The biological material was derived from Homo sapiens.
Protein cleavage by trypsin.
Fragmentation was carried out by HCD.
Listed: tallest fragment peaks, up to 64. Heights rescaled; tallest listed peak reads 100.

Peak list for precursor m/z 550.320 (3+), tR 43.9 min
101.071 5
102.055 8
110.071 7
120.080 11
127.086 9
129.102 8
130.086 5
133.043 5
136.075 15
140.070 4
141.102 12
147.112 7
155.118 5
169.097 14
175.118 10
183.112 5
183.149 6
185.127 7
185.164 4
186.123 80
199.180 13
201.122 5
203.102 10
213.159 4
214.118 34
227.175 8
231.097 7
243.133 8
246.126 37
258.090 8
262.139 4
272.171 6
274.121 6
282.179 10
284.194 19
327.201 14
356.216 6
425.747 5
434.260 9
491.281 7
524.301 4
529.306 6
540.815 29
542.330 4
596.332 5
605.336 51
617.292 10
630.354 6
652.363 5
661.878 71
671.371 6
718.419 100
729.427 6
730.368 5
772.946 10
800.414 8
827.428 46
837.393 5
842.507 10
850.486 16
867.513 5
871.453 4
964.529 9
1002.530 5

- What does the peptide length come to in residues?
  The peptide is 14 residues long.

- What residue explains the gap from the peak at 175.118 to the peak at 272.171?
  The gap amounts to 97.053; the matching residue is proline (P) at residue mass 97.053.

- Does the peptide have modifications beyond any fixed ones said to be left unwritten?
  No.

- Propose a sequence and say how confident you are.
  NVLIEVNPQTRIPR
Certainty: 0.99

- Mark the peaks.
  {"101.071": "immonium Q", "102.055": "immonium E", "175.118": "y1", "185.164": "VL-CO internal", "186.123": "a2", "199.180": "LI-CO internal", "213.159": "VL internal", "214.118": "b2", "227.175": "LI internal", "243.133": "IE internal", "272.171": "y2", "327.201": "b3", "356.216": "LIE internal", "425.747": "y7-NH3^2", "434.260": "y7^2", "491.281": "y8^2", "540.815": "y9^2", "596.332": "y10-H2O^2", "605.336": "y10^2", "661.878": "y11^2", "718.419": "y12^2", "850.486": "y7-NH3", "867.513": "y7", "964.529": "y8-NH3"}

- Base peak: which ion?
  m/z 718.419, ion y12^2, the last 12 residues (LIEVNPQTRIPR), charge 2+.

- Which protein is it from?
  Ribosomal RNA small subunit methyltransferase NEP1 (EMG1, Q92979), residues 115 to 128.

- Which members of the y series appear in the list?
  y1, y2, y7, y8, y9, y10, y11 and y12.

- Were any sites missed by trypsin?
  1, located after R11.